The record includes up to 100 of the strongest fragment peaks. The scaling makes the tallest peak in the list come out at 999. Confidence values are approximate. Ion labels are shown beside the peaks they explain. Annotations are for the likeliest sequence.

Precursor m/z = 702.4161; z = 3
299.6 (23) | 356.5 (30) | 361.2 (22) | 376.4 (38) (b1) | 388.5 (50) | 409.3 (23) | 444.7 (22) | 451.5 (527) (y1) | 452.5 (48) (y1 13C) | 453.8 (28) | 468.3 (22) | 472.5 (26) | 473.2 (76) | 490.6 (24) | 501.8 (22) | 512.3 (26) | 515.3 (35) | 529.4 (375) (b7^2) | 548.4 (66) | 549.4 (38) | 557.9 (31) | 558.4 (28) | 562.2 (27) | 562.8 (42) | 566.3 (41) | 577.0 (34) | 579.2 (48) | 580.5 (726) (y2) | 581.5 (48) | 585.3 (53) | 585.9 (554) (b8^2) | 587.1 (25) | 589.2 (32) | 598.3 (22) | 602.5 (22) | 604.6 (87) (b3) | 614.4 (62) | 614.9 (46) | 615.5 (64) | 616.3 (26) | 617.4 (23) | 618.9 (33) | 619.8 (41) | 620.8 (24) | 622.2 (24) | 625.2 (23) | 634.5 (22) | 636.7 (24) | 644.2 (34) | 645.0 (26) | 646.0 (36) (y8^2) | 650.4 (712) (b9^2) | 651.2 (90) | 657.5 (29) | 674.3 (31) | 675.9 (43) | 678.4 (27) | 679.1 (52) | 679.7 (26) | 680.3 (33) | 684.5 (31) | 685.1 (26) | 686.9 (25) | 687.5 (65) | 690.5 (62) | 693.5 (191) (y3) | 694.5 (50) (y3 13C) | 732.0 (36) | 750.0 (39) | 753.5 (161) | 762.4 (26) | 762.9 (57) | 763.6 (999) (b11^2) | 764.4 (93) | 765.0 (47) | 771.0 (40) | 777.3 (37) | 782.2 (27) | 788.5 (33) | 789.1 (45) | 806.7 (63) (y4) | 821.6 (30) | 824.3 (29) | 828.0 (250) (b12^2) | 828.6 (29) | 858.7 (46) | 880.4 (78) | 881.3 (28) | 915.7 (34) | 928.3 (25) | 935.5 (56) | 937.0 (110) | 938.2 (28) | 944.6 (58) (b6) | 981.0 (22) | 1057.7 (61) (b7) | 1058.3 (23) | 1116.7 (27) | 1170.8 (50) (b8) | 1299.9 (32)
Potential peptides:
1) (tmtpro)-ADLPNELIELLEK(tmtpro) (0.99)
Mods: a TMTpro tag on the N-terminus and a TMTpro tag on K13 | Chemical formula: C83[13C]14H163N17[15N]4O29 | Monoisotopic mass: 2104.2277 Da | Error: -0.6 ppm | Share of listed intensity explained: 60% | Cleavages seen: 10 of 12 | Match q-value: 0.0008 | Peptide ends: one end was not made by the enzyme | Stretches of unproven order: D2-L3, P4-N5

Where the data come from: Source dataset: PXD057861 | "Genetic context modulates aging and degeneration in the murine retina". Origin (species): Mus musculus. Cleaved with trypsin. Instrument used: Orbitrap Eclipse. Fragmentation used: CID. The fragment scans are low resolution (about ±0.5 m/z).